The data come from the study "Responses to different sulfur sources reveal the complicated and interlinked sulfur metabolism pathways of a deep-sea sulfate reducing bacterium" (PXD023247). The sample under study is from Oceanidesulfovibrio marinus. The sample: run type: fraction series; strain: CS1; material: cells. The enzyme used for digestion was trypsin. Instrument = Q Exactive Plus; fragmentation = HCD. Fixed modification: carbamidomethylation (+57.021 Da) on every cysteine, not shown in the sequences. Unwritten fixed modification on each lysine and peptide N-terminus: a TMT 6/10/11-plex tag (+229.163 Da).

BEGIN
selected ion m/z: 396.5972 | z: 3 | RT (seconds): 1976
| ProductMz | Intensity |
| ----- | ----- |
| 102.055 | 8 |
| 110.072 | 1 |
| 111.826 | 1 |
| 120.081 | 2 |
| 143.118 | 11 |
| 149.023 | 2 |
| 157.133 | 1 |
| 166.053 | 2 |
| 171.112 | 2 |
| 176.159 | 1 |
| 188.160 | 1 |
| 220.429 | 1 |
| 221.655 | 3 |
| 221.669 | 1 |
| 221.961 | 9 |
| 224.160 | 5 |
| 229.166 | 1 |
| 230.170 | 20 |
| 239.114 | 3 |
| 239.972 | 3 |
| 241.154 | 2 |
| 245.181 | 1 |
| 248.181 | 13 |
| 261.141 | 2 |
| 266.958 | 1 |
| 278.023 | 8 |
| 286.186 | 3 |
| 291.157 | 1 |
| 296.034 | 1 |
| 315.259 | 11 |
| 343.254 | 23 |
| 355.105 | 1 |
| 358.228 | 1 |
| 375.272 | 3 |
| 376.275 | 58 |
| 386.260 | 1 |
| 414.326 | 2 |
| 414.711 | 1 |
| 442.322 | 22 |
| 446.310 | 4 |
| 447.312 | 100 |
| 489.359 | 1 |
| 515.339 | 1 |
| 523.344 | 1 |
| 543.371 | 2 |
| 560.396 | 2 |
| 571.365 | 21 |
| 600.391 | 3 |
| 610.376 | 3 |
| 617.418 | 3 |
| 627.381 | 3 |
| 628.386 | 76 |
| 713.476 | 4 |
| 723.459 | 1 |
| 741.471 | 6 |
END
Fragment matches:
102.055 E immonium
143.118 int(GI-CO)
171.112 int(GI)
224.160 y2++
230.170 whole tag
315.259 a1
343.254 b1
376.275 y1
414.326 a2
442.322 b2
447.312 y2
543.371 a3
560.396 y3
571.365 b3
600.391 y4-NH3
610.376 b4-H2O
617.418 y4
628.386 b4
713.476 a5
723.459 b5-H2O
741.471 b5
Match: IVEGIAK (0.99)
Molecular formula: C49[13C]8H100N10[15N]2O14 | Monoisotopic mass: 1186.7691 Da | Mass error: +0.6 ppm | Bond coverage: 6 of 6 | Protein match: D-galactarate dehydratase (DQK91_14340, A0A6P1ZDD1) | Residues: 92-98 | Neutral mass: 1186.770 Da